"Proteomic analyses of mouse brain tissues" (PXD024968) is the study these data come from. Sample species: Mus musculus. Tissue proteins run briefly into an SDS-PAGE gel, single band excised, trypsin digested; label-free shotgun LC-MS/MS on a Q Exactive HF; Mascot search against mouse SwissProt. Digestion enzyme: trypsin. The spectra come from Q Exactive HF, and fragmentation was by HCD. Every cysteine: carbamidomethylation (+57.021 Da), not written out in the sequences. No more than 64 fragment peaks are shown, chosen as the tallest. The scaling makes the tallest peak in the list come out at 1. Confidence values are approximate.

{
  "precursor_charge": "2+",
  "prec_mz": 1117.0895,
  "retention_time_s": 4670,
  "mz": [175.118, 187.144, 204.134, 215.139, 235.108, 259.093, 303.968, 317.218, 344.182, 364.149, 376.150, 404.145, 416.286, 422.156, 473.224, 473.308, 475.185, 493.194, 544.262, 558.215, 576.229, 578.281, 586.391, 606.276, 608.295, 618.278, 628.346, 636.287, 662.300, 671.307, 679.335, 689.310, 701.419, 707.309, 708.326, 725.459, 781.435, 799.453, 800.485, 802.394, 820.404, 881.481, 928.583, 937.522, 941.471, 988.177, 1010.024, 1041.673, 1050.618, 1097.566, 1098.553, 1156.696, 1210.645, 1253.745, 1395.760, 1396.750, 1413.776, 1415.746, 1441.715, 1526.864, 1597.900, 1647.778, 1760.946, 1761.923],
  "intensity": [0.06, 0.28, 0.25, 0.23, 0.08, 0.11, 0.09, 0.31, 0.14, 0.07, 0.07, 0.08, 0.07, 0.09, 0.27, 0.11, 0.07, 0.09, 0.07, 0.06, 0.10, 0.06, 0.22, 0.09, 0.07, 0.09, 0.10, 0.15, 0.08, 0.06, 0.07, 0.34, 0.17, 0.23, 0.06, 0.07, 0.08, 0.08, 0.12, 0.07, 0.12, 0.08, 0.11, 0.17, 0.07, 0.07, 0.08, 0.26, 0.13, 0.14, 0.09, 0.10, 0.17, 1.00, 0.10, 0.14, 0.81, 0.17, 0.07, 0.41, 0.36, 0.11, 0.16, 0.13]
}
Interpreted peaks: [(204.13, "y2+"), (317.22, "y3+"), (416.29, "y4+"), (473.31, "y5+"), (586.39, "y6+"), (701.42, "y7+"), (800.49, "y8+"), (928.58, "y9+"), (1041.67, "y10+"), (1156.70, "y11+"), (1253.75, "y12+"), (1413.78, "y13+"), (1526.86, "y14+"), (1597.90, "y15+"), (799.45, "y15++"), (1760.95, "y16+"), (1010.02, "y18++"), (215.14, "b2+"), (344.18, "b3+"), (473.22, "b4+"), (636.29, "b5+"), (820.40, "b7+"), (1647.78, "b14+"), (1395.76, "y13-H2O+"), (1396.75, "y13-NH3+"), (618.28, "b5-H2O+"), (689.31, "b6-H2O+"), (802.39, "b7-H2O+"), (187.14, "a2+"), (608.30, "a5+"), (235.11, "internal YA"), (259.09, "internal EE"), (364.15, "internal EYA"), (404.15, "internal EEY-H2O"), (422.16, "internal EEY"), (493.19, "internal EEYA")]
Candidate peptides: {"TIEEYAICPDLKVDLGVLGK": "secure, 99%"}
Modifications: only the fixed ones
Error: -3.0 ppm
Cleavages seen: 17 of 19
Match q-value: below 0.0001
Protein match: Phosphoglucomutase-1 (Pgm1, Q9D0F9)